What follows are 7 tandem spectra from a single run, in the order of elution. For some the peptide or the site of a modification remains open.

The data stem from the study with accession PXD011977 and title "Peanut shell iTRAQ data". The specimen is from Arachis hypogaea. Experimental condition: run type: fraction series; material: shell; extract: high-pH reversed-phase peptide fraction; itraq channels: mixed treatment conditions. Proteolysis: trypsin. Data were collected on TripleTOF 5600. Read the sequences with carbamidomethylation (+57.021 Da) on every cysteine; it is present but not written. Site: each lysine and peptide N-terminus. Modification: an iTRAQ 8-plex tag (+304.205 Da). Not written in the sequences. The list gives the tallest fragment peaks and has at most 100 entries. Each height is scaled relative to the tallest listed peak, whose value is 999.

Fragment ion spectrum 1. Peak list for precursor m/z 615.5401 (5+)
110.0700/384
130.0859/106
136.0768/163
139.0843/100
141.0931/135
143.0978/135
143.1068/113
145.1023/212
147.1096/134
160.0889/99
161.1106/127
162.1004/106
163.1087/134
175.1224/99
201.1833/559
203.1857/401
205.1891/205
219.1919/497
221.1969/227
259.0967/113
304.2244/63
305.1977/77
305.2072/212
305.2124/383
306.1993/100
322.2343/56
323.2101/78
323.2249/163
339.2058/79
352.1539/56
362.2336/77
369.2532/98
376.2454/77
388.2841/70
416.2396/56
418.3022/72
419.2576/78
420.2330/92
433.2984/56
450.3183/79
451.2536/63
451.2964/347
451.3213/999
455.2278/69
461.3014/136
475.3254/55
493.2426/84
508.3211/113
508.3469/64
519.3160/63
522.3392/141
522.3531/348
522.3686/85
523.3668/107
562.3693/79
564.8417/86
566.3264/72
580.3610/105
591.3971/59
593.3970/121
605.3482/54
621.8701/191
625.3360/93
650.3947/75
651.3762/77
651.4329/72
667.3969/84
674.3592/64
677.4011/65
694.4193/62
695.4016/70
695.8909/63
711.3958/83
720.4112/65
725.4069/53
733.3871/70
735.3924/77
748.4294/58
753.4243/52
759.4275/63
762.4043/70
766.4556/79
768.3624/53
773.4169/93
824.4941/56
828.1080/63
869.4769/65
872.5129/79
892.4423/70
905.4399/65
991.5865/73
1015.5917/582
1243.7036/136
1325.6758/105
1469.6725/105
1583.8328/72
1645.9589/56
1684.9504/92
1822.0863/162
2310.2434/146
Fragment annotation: 451.3213 (y1+), 1015.5917 (b3+), 305.2124 (intact tag), 522.3531 (y2+), 621.8701 (b5++), 136.0768 (imm Y), 1822.0863 (b7+), 593.3970 (y3+), 369.2532 (b1++), 564.8417 (b4++), 695.4016 (b6++), 694.4193 (internal-NFK)
Proposed peptide: KYDLNFKEEN[+0.9840]NN[+0.9840]GAAK (35%); alternatively KYDLNFKEENN[+0.9840]N[+0.9840]GAAK (25%); alternatively KYDLNFKEEN[+0.9840]N[+0.9840]NGAAK (15%); alternatively KYDLNFKEEN[+0.9840]NNGAAK selected as M+1 (5%)

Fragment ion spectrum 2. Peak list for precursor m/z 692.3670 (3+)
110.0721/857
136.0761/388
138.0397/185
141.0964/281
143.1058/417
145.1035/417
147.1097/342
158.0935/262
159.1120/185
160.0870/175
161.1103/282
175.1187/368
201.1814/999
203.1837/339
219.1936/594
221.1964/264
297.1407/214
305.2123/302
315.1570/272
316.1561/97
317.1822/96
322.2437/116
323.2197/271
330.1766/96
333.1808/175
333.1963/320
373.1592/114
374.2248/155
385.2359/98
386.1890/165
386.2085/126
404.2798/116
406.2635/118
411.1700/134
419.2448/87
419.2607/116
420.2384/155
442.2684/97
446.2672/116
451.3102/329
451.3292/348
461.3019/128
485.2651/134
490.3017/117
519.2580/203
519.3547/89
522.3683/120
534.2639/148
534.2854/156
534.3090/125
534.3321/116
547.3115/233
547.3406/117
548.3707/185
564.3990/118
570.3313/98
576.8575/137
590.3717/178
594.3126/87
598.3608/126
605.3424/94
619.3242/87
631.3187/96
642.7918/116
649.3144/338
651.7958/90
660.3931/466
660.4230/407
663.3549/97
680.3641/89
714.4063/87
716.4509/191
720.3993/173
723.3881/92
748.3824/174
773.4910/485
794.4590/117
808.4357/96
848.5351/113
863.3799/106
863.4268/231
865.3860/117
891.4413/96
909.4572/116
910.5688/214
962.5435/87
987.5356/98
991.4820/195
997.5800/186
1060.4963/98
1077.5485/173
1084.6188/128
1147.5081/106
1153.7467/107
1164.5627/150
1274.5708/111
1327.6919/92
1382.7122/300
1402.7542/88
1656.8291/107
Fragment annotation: 110.0721 (imm H), 773.4910 (y7+), 660.3931 (y6+), 175.1187 (y1+), 649.3144 (b3+), 305.2123 (intact tag), 158.0935 (y1-NH3+), 547.3115 (y5+), 991.4820 (b6+), 997.5800 (y9+), 748.3824 (b4+), 534.2854 (b2+), 420.2384 (b1+), 1084.6188 (y10+), 446.2672 (y4+), 642.7918 (b9-H2O++), 1147.5081 (b8-H2O+), 1060.4963 (b7-H2O+), 330.1766 (y3-NH3+), 891.4413 (b14-H2O++), 1327.6919 (y12+), 651.7958 (b9++)
Proposed peptide: N[+0.9840]NDVDQSSHLLTVATR (60%); alternatively NN[+0.9840]DVDQSSHLLTVATR (35%)
Localization is not certain.

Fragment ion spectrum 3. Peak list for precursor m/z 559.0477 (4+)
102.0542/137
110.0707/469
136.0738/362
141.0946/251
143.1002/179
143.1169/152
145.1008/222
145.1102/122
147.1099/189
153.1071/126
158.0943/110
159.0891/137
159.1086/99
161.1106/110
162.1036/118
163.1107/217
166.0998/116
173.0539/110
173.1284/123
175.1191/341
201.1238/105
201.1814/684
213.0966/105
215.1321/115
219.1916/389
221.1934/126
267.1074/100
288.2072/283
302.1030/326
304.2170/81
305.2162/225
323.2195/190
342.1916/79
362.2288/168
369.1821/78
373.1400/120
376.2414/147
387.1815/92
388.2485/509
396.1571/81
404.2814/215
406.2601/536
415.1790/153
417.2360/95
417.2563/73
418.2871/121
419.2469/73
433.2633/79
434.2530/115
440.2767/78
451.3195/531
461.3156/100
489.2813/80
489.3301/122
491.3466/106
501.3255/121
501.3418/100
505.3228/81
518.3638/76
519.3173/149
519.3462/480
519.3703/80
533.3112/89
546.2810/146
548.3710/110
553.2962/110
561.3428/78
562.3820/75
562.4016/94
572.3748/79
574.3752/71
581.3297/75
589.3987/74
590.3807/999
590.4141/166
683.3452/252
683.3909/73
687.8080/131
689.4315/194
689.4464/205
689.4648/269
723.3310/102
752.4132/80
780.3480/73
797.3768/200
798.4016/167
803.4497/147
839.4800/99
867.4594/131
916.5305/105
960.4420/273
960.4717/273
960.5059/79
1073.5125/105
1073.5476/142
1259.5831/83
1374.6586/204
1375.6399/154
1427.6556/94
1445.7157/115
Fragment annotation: 590.3807 (b3+), 406.2601 (b1+), 519.3462 (b2+), 110.0707 (imm H), 136.0738 (imm Y), 175.1191 (y1+), 288.2072 (y2+), 960.4420 (y7+), 683.3452 (y5+), 689.4464 (b4+), 797.3768 (y6+), 415.1790 (internal-N[+0.9840]GEI), 546.2810 (y4+), 1073.5476 (y8+), 102.0542 (imm E), 687.8080 (y11++), 158.0943 (y1-NH3+), 491.3466 (a2+), 723.3310 (y12++), 501.3418 (b2-H2O+), 1427.6556 (y12-H2O+), 1259.5831 (y10+), 572.3748 (b3-H2O+), 562.3820 (a3+), 780.3480 (y6-NH3+)
Proposed peptide: TIAVVAN[+0.9840]GEIYNHEELR (98%)
PTMs: deamidation on N7

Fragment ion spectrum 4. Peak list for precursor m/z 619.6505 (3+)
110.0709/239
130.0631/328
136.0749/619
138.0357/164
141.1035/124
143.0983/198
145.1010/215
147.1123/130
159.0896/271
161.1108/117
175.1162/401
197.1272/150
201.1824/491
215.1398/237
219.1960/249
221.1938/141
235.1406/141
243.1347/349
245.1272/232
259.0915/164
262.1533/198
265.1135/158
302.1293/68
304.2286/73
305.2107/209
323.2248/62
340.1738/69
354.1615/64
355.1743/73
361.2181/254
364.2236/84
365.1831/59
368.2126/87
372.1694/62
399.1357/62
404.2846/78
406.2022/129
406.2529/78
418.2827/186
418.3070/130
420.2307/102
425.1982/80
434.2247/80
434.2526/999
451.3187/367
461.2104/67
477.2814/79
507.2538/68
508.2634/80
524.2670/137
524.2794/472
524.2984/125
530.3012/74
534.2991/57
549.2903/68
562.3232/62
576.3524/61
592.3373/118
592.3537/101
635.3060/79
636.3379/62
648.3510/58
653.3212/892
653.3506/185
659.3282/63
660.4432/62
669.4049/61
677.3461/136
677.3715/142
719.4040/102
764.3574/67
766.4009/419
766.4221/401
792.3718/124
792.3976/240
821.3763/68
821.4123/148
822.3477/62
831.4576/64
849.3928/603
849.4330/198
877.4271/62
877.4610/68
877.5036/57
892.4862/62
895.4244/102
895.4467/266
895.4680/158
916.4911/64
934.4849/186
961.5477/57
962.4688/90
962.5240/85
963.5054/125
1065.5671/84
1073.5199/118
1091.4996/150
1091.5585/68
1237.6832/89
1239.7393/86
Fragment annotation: 434.2526 (b1+), 653.3212 (y5+), 136.0749 (imm Y), 849.3928 (b5+), 524.2794 (y4+), 766.4009 (y6+), 175.1162 (y1+), 159.0896 (imm W), 895.4467 (y7+), 361.2181 (y3+), 245.1272 (y2-NH3+), 305.2107 (intact tag), 262.1533 (y2+), 934.4849 (a6+), 677.3461 (b3+), 792.3718 (b4+), 592.3373 (a2+), 1073.5199 (b7-H2O+), 962.4688 (b6+), 1065.5671 (y9+), 635.3060 (y5-H2O+), 406.2529 (a1+), 507.2538 (y4-NH3+), 659.3282 (b3-H2O+), 877.4271 (y7-H2O+)
Proposed peptide: EWGN[+0.9840]GLEIEYVSR (99%)
PTMs: deamidation on N4

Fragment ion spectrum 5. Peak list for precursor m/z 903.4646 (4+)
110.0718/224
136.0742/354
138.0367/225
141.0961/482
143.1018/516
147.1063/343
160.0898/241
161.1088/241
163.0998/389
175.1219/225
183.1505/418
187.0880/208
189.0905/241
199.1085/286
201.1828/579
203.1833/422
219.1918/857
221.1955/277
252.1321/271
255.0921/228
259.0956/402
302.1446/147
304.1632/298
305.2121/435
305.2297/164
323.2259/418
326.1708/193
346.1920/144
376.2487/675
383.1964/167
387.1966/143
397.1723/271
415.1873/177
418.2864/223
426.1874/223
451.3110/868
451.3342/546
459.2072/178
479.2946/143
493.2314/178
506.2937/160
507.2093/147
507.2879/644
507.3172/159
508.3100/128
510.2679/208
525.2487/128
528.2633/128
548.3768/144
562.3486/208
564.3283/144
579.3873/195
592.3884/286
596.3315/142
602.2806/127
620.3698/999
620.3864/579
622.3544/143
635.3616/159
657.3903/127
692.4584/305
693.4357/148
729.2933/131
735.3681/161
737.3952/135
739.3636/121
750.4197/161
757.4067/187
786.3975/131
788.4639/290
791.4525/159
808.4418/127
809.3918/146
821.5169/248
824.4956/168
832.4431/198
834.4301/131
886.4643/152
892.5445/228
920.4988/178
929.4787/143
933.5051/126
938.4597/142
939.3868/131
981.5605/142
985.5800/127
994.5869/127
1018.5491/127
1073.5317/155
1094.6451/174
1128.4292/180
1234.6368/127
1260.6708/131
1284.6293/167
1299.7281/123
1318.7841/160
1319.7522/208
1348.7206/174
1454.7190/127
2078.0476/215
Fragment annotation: 620.3698 (b3+), 451.3110 (y1+), 376.2487 (b1+), 507.2879 (b2+), 305.2121 (intact tag), 692.4584 (y3+), 788.4639 (b5+), 592.3884 (a3+), 821.5169 (y4+), 892.5445 (y5+), 562.3486 (y2-NH3+), 579.3873 (y2+), 326.1708 (internal-PID), 479.2946 (a2+), 528.2633 (internal-PTSEL), 1234.6368 (b9+), 1018.5491 (b7+)
Proposed peptide: AMLPATESENSNSQPTSELPIDTAELQK selected as M+1 (60%); alternatively AMLPATESENSN[+0.9840]SQPTSELPIDTAELQK (15%); alternatively AMLPATESEN[+0.9840]SNSQPTSELPIDTAELQK (10%)
The 1 Da shift has two readings: isotope or deamidation.

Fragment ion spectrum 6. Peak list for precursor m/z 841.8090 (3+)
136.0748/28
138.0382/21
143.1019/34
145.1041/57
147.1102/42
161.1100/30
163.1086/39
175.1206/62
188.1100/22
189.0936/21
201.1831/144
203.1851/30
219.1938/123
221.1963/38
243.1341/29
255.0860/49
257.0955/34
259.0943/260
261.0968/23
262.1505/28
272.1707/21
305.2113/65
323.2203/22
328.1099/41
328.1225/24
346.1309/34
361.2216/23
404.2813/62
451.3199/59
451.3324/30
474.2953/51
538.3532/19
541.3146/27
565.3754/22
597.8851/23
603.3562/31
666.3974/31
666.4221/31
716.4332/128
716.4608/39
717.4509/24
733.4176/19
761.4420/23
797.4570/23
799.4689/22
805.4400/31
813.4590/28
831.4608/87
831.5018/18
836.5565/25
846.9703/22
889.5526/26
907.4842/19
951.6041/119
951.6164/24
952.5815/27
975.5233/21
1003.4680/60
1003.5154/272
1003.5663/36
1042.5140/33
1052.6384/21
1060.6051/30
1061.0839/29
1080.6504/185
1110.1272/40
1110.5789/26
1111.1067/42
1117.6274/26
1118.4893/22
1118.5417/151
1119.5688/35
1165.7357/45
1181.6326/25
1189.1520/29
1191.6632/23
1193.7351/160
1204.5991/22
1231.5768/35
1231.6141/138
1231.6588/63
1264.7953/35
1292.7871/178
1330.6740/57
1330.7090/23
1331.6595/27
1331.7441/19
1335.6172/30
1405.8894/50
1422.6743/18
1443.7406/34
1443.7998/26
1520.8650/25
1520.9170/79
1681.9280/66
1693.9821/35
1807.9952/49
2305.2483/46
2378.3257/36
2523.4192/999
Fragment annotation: 2523.4192 (parent+), 1003.5154 (y9+), 1080.6504 (b4+), 1292.7871 (b6+), 1193.7351 (b5+), 1118.5417 (y10+), 1231.6141 (y11+), 716.4332 (y6+), 951.6041 (b3+), 831.4608 (y7+), 1520.9170 (b8+), 305.2113 (intact tag), 404.2813 (b1+), 175.1206 (y1+), 1330.6740 (y12+), 474.2953 (y4+), 1405.8894 (b7+), 1807.9952 (b11+), 1165.7357 (a5+), 1443.7406 (y13+), 603.3562 (y5+), 262.1505 (y2+), 813.4590 (y7-H2O+), 361.2216 (y3+), 846.9703 (b10++)
Proposed peptide: VKDELVLDGN[+0.9840]DIELVSR (98%)
PTMs: deamidation on N10

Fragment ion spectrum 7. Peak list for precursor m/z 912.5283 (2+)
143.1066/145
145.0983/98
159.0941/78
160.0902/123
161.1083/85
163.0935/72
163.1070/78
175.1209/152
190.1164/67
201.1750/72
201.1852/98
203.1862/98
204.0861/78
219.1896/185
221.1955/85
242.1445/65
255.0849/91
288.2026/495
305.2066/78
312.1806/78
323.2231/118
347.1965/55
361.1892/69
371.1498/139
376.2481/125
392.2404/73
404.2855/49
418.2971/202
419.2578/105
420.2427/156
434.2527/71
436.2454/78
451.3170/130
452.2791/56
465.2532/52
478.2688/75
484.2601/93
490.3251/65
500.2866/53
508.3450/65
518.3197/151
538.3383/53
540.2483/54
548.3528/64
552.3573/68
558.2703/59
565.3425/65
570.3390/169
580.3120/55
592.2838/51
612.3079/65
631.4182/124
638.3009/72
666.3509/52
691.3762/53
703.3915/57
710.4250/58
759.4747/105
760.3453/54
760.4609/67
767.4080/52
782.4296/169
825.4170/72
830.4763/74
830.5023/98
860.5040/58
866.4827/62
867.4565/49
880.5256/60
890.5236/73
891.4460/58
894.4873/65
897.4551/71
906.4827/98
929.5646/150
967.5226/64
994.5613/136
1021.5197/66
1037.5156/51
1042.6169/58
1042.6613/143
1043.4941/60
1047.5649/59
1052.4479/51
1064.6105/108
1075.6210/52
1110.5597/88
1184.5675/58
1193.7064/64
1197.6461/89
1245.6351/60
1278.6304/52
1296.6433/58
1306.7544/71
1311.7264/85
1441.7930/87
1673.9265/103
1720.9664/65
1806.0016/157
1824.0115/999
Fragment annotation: 288.2026 (y2+), 782.4296 (y7+), 175.1209 (y1+), 518.3197 (b2+), 929.5646 (b6+), 1042.6613 (b7+), 994.5613 (y9+), 631.4182 (b3+), 419.2578 (b1+), 759.4747 (b4+), 830.5023 (b5+), 1306.7544 (y12+), 490.3251 (a2+), 500.2866 (y4+)
Proposed peptide: NVLQAVIPNAPN[+0.9840]LR (80%); alternatively NVLQAVIPN[+0.9840]APNLR (15%)
Localization is not certain.